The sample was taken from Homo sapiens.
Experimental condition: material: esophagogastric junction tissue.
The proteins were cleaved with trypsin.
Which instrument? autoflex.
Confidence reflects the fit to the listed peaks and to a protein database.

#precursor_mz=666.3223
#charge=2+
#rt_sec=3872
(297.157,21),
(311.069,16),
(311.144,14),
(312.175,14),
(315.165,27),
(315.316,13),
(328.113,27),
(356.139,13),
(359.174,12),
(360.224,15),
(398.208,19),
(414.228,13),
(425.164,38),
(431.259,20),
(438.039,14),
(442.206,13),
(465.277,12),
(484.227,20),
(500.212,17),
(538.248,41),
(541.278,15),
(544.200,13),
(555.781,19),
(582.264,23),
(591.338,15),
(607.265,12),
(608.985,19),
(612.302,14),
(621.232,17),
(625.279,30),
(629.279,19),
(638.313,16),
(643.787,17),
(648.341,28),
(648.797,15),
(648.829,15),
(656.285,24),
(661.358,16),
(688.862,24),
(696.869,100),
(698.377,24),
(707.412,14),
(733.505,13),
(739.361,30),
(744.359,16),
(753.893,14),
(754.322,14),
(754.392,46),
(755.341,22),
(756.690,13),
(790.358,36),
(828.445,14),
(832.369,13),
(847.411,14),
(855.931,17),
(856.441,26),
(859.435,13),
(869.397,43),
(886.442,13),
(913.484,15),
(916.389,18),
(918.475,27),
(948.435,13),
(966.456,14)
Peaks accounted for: 790.358 is y7; 315.165 is b3 +NVT; 869.397 is b8; 966.456 is b9 +P; 297.157 is b3-H2O; 948.435 is b9-H2O
Proposed sequence: NVTVQPDDPISF
Assignment confidence: 80%
Close rivals: anything else, probability 20%